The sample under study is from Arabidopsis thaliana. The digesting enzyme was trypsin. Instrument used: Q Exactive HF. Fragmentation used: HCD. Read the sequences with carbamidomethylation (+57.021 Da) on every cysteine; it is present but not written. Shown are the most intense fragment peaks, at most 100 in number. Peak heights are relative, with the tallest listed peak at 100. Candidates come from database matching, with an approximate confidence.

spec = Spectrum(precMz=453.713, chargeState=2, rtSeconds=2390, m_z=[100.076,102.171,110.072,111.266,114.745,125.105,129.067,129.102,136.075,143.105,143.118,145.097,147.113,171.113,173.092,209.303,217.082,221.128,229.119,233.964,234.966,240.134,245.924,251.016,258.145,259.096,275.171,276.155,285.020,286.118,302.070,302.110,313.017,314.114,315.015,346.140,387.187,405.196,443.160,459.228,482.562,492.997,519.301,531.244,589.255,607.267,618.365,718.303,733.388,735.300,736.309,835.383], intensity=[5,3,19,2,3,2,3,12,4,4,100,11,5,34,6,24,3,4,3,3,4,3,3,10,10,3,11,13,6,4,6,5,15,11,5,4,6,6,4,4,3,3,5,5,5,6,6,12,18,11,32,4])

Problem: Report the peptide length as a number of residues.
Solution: The peptide is 7 residues long.

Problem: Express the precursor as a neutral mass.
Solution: 905.411 Da = 2 × (m/z − 1.00728).

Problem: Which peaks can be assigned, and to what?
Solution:
- y(1) +K, 147.113
- y(2) +E, 276.155
- y(3) +E, 405.196
- y(4) +W[+15.9949], 607.267
- y(5) +E, 736.309
- y(6) +V, 835.383
- b(2) +AV, 171.113
- y(1)-H2O, 129.102
- y(2)-H2O, 258.145
- y(3)-H2O, 387.187
- y(4)-H2O, 589.255
- y(5)-H2O, 718.303
- a(2), 143.118
- internal VE, 229.119

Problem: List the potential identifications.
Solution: {"AVEW[+15.9949]EEK": 0.90}

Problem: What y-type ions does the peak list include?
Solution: y1, y2, y3, y4, y5 and y6.

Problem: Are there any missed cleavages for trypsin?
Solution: No, none.

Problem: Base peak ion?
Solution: mz=143.118; ion=a(2); description=the first 2 residues (AV), charge 1+, minus CO

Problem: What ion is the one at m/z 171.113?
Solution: The ion at m/z 171.113 is b(2), corresponding to the first 2 residues (AV), charge 1+.